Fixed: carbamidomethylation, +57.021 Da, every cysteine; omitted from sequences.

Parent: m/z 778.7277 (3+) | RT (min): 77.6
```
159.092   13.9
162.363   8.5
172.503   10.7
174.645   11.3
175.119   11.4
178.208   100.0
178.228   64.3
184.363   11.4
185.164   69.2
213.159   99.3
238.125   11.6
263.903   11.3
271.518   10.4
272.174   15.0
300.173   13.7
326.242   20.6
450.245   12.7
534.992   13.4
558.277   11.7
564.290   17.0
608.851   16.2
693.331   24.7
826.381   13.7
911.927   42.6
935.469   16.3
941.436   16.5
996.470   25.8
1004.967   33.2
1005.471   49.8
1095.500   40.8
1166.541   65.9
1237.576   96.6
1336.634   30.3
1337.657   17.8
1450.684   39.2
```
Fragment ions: 213.159 is b2, 1237.576 is y9, 185.164 is a2, 1166.541 is y8, 1005.471 is y16^2 isotope, 911.927 is y15^2, 1095.500 is y7, 1450.684 is y11, 1004.967 is y16^2, 1336.634 is y10, 693.331 is y5, 326.242 is b3, 564.290 is y4, 935.469 is y6, 159.092 is W immonium, 450.245 is y3, 175.119 is y1
Proposed peptide: LVIWGTDVNVAACK(+114.04)ENFQR (confident)
Chemical formula: C102H160N30O31S
Precursor error: +1.1 ppm
Intensity explained: 64%
Precursor neutral mass: 2333.161 Da

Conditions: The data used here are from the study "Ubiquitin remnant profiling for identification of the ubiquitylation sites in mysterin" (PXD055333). The sample was sourced from Homo sapiens. The sample: strain: HEK293T; material: cells; genotype: mysterin RING finger mutant (H4014N) overexpression; extract: K-ε-GG ubiquitin remnant peptide enrichment. Protein cleavage by trypsin. MS/MS on Orbitrap Fusion Lumos, fragmentation by HCD.